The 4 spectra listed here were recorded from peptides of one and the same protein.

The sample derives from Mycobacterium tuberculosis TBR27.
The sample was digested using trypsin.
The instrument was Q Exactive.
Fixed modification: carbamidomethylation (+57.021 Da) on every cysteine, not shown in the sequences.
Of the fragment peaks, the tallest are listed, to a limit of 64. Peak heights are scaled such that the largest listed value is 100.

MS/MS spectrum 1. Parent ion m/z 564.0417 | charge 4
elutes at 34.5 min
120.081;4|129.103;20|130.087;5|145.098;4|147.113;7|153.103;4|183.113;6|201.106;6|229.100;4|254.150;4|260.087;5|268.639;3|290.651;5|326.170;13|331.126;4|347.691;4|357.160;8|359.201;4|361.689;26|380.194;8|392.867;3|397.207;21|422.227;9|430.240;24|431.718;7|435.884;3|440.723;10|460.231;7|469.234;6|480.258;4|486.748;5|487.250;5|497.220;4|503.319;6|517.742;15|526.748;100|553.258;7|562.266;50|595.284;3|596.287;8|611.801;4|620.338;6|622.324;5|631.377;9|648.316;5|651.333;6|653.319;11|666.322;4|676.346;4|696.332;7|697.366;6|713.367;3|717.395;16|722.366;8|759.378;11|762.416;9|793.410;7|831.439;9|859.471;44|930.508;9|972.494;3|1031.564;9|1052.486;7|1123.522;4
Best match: RGAHTGAAASGDAVTAPMQGTVVK (99%)
Fragment matches: 129.103 [y1-H2O], 130.087 [y1-NH3], 147.113 [y1], 201.106 [internal PM-CO], 229.100 [internal PM], 260.087 [internal SGD], 290.651 [b6++], 326.170 [b7++], 331.126 [internal ASGD], 357.160 [internal PMQ], 361.689 [b8++], 397.207 [b9++], 422.227 [b4], 430.240 [y8++], 431.718 [b10-H2O++], 440.723 [b10++], 460.231 [b11-H2O++], 469.234 [b11++], 503.319 [y5], 517.742 [b12-H2O++], 526.748 [b12++], 553.258 [b13-H2O++], 562.266 [b13++], 611.801 [b14++], 631.377 [y6], 651.333 [b7], 653.319 [b15-H2O++], 722.366 [b8], 762.416 [y7], 793.410 [b9], 859.471 [y8], 930.508 [y9], 1031.564 [y10], 1052.486 [b12], 1123.522 [b13]

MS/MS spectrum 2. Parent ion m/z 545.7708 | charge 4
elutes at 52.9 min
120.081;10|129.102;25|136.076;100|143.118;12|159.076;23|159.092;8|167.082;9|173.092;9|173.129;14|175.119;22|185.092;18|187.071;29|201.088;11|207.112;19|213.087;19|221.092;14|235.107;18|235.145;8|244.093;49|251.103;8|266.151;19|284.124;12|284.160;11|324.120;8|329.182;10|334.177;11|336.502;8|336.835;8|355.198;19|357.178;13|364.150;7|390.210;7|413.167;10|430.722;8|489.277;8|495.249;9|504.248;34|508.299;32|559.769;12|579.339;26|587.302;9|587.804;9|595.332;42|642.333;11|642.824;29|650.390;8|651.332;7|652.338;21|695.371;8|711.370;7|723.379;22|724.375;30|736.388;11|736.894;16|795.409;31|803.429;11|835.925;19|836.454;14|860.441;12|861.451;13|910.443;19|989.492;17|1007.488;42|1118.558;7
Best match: DAGLPSVAVYAEPDAESPHVR (99%)
Fragment matches: 136.076 [immonium Y], 159.076 [a2], 167.082 [internal PS-H2O], 173.092 [internal AE-CO], 175.119 [y1], 185.092 [internal PS], 187.071 [b2], 201.088 [internal AE], 207.112 [internal YA-CO], 213.087 [internal PD], 235.107 [internal YA], 244.093 [b3], 266.151 [internal PSV-H2O], 284.124 [internal PDA], 284.160 [internal PSV], 329.182 [a4], 334.177 [internal AVY], 336.502 [y9+++], 336.835 [y9+++ isotope], 355.198 [internal GLPS], 357.178 [b4], 364.150 [internal YAE], 413.167 [internal AEPD], 495.249 [y9-H2O++], 504.248 [y9++], 508.299 [y4], 559.769 [y10-H2O++], 595.332 [y5], 711.370 [b8], 724.375 [y6], 795.409 [y7], 910.443 [y8], 1007.488 [y9]

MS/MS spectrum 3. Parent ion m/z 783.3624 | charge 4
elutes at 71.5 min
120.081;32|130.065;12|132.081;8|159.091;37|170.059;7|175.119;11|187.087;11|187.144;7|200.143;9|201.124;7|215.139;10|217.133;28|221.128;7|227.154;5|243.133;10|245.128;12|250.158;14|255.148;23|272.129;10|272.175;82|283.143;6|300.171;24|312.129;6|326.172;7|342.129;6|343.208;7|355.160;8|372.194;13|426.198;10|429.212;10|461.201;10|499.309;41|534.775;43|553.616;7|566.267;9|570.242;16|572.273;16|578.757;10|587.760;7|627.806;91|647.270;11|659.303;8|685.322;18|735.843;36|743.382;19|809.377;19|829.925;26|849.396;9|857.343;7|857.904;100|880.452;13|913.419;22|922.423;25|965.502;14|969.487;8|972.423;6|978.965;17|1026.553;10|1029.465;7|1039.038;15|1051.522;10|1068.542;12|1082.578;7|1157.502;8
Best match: WIETEWNNTIEPFTDGEPLDEDARPR (99%)
Fragment matches: 120.081 [immonium F], 159.091 [immonium W], 175.119 [y1], 187.144 [internal TI-CO], 215.139 [internal TI], 217.133 [internal PF-CO], 243.133 [internal IE], 245.128 [internal PF], 250.158 [y4++], 272.175 [y2], 300.171 [b2], 326.172 [internal PLD], 372.194 [y6++], 429.212 [b3], 461.201 [internal PFTD], 499.309 [y4], 534.775 [y9++], 570.242 [internal PLDED], 572.273 [y15+++], 627.806 [y11++], 647.270 [internal PFTDGE], 659.303 [b5], 685.322 [y12++], 735.843 [y13++], 743.382 [y6], 809.377 [y14++], 849.396 [y15-NH3++], 857.904 [y15++], 913.419 [y16-H2O++], 922.423 [y16++], 978.965 [y17++], 1051.522 [y9-NH3], 1068.542 [y9]

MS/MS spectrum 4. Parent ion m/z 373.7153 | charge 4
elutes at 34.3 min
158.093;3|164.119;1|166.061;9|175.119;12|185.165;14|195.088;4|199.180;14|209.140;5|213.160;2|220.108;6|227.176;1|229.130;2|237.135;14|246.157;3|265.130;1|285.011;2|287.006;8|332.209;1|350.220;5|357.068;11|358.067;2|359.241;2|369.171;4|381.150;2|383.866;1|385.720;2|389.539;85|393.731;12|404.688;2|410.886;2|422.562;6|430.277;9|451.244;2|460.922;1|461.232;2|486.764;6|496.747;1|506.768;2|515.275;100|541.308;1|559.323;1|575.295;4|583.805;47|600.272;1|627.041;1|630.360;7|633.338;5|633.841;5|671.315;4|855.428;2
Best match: LIVHGADRAEALAR (99%)
Fragment matches: 158.093 [y1-NH3], 175.119 [y1], 185.165 [internal IV-CO], 195.088 [internal HG], 199.180 [a2], 209.140 [internal VH-CO], 213.160 [internal IV], 227.176 [b2], 229.130 [y2-NH3], 237.135 [internal VH], 246.157 [y2], 350.220 [internal IVH], 359.241 [y3], 381.150 [internal HGAD], 389.539 [y11+++], 393.731 [y7++], 422.562 [y12+++], 430.277 [y4], 451.244 [y8++], 486.764 [y9++], 515.275 [y10++], 541.308 [y5-H2O], 559.323 [y5], 575.295 [y11-NH3++], 583.805 [y11++], 630.360 [y6], 633.338 [y12++], 633.841 [y12++ isotope]

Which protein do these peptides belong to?
Biotin-dependent acyl-coenzyme A carboxylase alpha3 subunit (accA3, P96890).

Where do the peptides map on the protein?
DAGLPSVAVYAEPDAESPHVR (33-53), LIVHGADRAEALAR (398-411), WIETEWNNTIEPFTDGEPLDEDARPR (453-478), RGAHTGAAASGDAVTAPMQGTVVK (521-544).

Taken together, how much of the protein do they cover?
The protein has 600 residues and they cover 85 of them (14%).